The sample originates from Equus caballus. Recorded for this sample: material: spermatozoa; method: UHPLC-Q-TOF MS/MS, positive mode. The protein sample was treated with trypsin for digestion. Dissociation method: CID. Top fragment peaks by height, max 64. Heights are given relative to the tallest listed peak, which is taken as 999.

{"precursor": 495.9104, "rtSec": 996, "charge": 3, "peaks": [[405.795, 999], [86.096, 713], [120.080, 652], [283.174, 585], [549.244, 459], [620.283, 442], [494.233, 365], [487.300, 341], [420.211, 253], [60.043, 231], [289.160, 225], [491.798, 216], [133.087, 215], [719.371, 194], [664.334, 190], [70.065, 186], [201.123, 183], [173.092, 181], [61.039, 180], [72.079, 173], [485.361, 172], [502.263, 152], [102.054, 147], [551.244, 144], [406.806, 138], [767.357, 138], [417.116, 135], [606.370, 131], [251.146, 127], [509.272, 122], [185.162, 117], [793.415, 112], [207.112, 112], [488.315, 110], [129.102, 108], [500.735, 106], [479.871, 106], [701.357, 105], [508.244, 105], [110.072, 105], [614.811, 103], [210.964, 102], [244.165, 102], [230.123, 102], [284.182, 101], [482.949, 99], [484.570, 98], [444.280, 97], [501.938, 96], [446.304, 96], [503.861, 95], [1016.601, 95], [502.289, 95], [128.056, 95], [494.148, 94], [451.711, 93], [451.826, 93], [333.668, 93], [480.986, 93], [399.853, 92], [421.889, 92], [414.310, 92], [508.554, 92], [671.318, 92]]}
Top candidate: IKFNESFAEMNR (90%)
PTMs: none
Formula: C65H100N18O20S
Precursor mass error: +0.8 ppm
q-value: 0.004
Protein match: Cytochrome c oxidase subunit 4 isoform 1, mitochondrial (COX4I1, F6ZKC8)
Location: 240-251
Protein's organism: Equus caballus
Measured neutral mass: 1484.709 Da
Residues the ladder does not order: I1-S6, E9-M10, N11-R12
Fragment annotation:
L/I immonium	86.096
E immonium	102.054
F immonium	120.080
y2	289.160
y4	549.244
y5	620.283
b6-H2O	701.357
b6	719.371
y6	767.357